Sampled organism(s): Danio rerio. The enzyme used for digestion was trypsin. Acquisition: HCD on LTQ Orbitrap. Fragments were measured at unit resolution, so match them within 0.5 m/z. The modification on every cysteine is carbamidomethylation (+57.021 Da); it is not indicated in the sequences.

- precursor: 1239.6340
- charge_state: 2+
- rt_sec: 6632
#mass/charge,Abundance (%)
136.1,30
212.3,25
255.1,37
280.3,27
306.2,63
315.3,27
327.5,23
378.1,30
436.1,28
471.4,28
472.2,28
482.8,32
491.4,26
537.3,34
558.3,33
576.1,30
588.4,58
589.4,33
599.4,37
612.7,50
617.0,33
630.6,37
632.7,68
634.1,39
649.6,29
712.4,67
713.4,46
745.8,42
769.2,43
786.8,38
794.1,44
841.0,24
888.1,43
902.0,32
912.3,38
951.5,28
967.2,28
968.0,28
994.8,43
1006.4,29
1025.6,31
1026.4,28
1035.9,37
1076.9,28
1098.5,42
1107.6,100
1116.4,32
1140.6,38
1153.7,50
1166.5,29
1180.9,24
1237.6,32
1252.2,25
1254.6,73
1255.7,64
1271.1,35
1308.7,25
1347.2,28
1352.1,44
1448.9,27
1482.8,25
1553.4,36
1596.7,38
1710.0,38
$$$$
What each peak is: 471.4 -> y5+, 599.4 -> y6+ +Q, 712.4 -> y7+ +I, 912.3 -> y9+ +TV, 1025.6 -> y10+ +I, 1140.6 -> y11+ +D, 1254.6 -> y12+ +N, 1596.7 -> y15+ +DNI, 1710.0 -> y16+ +L, 306.2 -> b3+ +AAY, 769.2 -> b7+, 136.1 -> imm(Y), 1255.7 -> y12+ M+1
Best match: AAYVSNYLDNINDITVIQGPAAR [high, 90%]
PTMs: none
Elemental formula: C109H172N30O36
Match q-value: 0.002
Taxon: Danio rerio
Order taken from the database: A1-Y3, V4-Y7, D9-I11, T15-V16, G19-R23